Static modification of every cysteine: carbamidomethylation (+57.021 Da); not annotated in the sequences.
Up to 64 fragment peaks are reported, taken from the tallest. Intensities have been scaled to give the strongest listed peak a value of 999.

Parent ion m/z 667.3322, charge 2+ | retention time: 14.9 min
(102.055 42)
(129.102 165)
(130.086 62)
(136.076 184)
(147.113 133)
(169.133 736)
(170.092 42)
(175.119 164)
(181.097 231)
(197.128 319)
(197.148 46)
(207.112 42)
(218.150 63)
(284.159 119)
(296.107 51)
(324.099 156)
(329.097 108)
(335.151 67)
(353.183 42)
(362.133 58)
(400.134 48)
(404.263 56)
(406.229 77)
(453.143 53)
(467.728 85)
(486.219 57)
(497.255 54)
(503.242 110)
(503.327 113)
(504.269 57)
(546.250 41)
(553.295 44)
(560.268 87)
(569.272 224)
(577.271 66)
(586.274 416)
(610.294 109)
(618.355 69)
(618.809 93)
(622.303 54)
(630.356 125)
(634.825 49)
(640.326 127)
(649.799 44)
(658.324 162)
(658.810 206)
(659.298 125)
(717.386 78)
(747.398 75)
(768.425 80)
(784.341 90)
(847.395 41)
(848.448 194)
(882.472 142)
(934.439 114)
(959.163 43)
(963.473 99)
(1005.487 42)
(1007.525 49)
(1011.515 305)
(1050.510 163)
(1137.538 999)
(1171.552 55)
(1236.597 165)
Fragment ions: y1 = 175.12, y3 = 404.26, y4 = 503.33, y5 = 618.36, y6 = 747.40, y7 = 848.45, y8 = 963.47, y9 = 1050.51, y10 = 1137.54, y10++ = 569.27, y11 = 1236.60, y11++ = 618.81, b2 = 197.13, b3 = 284.16, b5 = 486.22, y10-H2O++ = 560.27, y11-NH3++ = 610.29, b4-H2O = 353.18, a2 = 169.13, p-H2O++ = 658.32, p-NH3++ = 658.81, imm(E) = 102.06
First choice: PVSSDTEDVTKR (confidence 0.99)
PTMs: none
Formula: C54H92N16O23
Mass error: -1.7 ppm
Matched intensity: 52%
Backbone bonds with an ion: 10 of 11

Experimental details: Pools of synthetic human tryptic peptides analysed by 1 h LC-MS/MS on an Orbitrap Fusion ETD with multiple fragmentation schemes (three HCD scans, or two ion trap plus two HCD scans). The sample: run type: standard. Fragmentation type: HCD. No biological sample was used; the peptides were synthesised.